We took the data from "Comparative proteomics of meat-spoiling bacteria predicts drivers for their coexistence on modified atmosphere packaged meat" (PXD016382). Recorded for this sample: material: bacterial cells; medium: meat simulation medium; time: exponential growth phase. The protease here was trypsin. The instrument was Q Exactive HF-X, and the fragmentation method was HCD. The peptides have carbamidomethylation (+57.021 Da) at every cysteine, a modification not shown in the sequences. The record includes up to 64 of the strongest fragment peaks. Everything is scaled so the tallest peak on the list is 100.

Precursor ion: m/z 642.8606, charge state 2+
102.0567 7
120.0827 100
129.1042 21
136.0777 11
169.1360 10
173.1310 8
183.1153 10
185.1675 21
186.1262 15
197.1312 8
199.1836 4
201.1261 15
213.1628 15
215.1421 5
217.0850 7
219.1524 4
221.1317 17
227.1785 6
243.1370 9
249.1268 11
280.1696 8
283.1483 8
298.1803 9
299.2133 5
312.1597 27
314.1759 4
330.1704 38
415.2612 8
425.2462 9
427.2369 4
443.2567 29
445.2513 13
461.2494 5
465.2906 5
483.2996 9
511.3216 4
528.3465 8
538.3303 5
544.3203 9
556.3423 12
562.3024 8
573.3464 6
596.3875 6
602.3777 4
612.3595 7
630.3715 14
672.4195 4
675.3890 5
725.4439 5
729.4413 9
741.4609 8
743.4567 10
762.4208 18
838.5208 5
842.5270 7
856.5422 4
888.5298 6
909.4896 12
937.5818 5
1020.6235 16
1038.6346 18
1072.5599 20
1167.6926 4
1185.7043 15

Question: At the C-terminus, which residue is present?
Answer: Arginine [R].

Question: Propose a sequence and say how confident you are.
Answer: IVYFSLTGQTR
Reliability: 99%

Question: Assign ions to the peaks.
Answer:
120.0827: immonium F
136.0777: immonium Y
185.1675: a2
213.1628: b2
461.2494: y4
562.3024: y5
675.3890: y6
762.4208: y7
909.4896: y8
1072.5599: y9